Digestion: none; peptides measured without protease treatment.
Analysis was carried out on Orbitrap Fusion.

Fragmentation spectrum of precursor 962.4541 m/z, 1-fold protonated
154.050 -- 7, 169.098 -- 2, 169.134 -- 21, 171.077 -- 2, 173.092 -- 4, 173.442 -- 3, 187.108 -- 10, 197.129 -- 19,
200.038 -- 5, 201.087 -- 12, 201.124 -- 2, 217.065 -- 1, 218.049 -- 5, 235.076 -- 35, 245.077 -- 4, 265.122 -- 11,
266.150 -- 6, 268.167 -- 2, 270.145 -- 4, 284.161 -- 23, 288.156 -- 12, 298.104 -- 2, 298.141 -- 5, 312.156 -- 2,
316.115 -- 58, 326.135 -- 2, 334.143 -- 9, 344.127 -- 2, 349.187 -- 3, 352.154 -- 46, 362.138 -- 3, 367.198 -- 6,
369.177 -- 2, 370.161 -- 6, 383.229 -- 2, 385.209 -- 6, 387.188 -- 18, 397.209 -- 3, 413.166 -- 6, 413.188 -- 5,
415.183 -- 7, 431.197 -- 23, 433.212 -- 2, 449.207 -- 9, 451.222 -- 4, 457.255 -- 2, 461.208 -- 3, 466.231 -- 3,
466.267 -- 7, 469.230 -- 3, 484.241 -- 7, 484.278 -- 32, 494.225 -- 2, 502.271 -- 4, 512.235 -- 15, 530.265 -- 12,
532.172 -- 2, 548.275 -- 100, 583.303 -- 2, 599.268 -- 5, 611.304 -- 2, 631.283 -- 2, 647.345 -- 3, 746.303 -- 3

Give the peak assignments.
m/z 548.28: y5
m/z 316.12: b3
m/z 352.15: y3
m/z 235.08: internal-SM[+15.9949]
m/z 484.28: y5-CH4SO
m/z 284.16: internal-PVS
m/z 431.20: internal-PVSM[+15.9949]
m/z 169.13: internal-VP-CO
m/z 197.13: internal-VP
m/z 387.19: a4
m/z 512.24: b5
m/z 201.09: b2
m/z 530.27: y5-H2O
m/z 288.16: y3-CH4SO
m/z 265.12: y2
m/z 187.11: internal-VS
m/z 334.14: y3-H2O
m/z 415.18: b4
m/z 484.24: a5
m/z 266.15: internal-PVS-H2O
m/z 451.22: y4
m/z 173.09: a2
m/z 245.08: internal-ED
m/z 647.35: y6
m/z 312.16: internal-DVP
m/z 169.10: internal-VS-H2O
m/z 201.12: y2-CH4SO
m/z 611.30: b6
m/z 494.23: b5-H2O
m/z 433.21: y4-H2O
m/z 383.23: internal-VPVS
m/z 217.07: internal-SM[+15.9949]-H2O

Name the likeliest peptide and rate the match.
AEDVPVSM[+15.9949]V (99%)

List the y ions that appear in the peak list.
y2, y3, y4, y5 and y6.

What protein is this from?
Mucin-16 (MUC16, Q8WXI7), residues 3702 to 3710.

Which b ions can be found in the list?
b2, b3, b4, b5 and b6.

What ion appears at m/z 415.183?
At m/z 415.183: b4, corresponding to the first 4 residues (AEDV), charge 1+.